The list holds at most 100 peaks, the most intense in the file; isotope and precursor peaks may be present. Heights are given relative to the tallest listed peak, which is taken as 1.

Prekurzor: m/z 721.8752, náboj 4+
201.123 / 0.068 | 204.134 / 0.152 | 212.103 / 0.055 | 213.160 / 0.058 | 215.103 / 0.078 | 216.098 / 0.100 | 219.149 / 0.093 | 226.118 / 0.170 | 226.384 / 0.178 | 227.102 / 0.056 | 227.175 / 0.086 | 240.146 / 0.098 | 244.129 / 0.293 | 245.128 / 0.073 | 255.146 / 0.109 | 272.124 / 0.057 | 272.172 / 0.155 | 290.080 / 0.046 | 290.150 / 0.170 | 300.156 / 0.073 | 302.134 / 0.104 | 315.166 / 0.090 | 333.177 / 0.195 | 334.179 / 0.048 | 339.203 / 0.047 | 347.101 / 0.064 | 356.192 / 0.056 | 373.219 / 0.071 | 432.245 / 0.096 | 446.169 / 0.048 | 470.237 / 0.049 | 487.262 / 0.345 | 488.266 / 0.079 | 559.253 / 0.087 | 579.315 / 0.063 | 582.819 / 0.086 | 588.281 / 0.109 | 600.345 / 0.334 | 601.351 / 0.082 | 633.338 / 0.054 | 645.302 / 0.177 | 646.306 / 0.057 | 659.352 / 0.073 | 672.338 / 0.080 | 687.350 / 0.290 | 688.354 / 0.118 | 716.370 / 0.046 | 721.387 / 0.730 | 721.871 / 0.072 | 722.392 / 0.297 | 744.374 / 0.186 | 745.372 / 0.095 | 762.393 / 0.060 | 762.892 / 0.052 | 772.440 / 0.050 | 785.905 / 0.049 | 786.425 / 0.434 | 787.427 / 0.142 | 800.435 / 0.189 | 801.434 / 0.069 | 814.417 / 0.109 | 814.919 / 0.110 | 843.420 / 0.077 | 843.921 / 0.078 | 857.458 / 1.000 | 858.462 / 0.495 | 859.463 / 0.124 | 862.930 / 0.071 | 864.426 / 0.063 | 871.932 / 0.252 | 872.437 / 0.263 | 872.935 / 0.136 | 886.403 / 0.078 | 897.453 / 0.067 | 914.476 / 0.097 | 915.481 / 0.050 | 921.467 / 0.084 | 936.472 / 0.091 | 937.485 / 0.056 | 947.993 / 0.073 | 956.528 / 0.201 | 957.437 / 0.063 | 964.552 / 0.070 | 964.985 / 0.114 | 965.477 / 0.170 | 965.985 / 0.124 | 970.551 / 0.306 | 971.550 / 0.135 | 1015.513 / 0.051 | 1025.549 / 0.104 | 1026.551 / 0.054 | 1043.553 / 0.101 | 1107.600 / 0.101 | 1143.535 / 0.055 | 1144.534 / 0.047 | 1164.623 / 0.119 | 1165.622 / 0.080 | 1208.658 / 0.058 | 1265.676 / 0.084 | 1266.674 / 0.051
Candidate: KLGC(+57.02)EVLGVSVDSQFTH(+57.02)LAWINTPR - 75%; else other - 25%
Measured neutral mass: 2883.472 Da
Matched peaks: 272.172 y2, 373.219 y3, 487.262 y4, 600.345 y5, 786.425 y6, 970.551 y8, 1164.623 y9, 582.819 y9²⁺, 1265.676 y10, 633.338 y10²⁺, 814.417 y13²⁺, 871.932 y14²⁺, 921.467 y15²⁺, 964.985 y16²⁺, 588.281 b5, 687.350 b6, 800.435 b7, 857.458 b8, 956.528 b9, 1043.553 b10, 762.393 b20³⁺, 255.146 y2-NH3, 356.192 y3-NH3, 470.237 y4-NH3, 862.930 y14-H2O²⁺, 1025.549 b10-H2O, 659.352 a6, 772.440 a7, 721.871 precursor⁴⁺, 213.160 int. VL, 215.103 int. VD, 216.098 int. SQ, 226.118 int. GVS-H2O, 244.129 int. GVS, 290.080 int. C(+57.02)E, 302.134 int. SVD, 347.101 int. GC(+57.02)E, 446.169 int. GC(+57.02)EV, 488.266 y4 13C, 601.351 y5 13C, 688.354 b6 13C, 787.427 y6 13C, 801.434 b7 13C, 814.919 y13²⁺ 13C, 858.462 b8 13C, 859.463 b8 13C2, 872.437 y14²⁺ 13C, 872.935 y14²⁺ 13C2, 971.550 y8 13C, 1026.551 b10-H2O 13C, 1165.622 y9 13C, 1266.674 y10 13C

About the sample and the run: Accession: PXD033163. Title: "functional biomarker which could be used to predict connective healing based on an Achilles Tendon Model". The biological material was derived from Homo sapiens. Recorded for this sample: material: Achilles tendon biopsy; clinical group: acute Achilles tendon rupture; method: C18 nanoLC, Q Exactive HF, data-dependent HCD. The digest was prepared with trypsin. Acquired with HCD fragmentation.